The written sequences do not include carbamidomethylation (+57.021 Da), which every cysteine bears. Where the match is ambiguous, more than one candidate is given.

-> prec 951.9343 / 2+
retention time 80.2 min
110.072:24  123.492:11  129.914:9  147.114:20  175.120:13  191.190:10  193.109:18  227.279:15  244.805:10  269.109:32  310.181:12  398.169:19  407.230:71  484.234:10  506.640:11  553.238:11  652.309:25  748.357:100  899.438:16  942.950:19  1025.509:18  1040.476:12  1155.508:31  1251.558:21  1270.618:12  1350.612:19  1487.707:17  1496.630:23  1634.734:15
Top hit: HMFHVAW[Dioxidation]VDPEDPYK, probability 85%
Precursor error: +7.0 ppm
Explained intensity: 72%
Bond coverage: 9 of 14
From protein: Acetyl-CoA carboxylase 1 (ACACA, Q13085)
Protein positions: 1732-1746
Protein's organism: Homo sapiens
Measured neutral mass: 1901.854 Da
Peak identities: immonium H = 110.072, y_1 = 147.114, b_2 = 269.109, y_2 = 310.181, b_3-H2O = 398.169, y_3 = 407.230, b_4 = 553.238, b_5 = 652.309, y_6 = 748.357, b_8 = 1040.476, b_9 = 1155.508, y_10 = 1251.558, y_11 = 1350.612, y_12 = 1487.707, b_12 = 1496.630, y_13 = 1634.734

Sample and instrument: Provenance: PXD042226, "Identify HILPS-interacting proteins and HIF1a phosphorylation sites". The sample derives from Homo sapiens. The digest was prepared with trypsin. MS/MS on Q Exactive, fragmentation by HCD.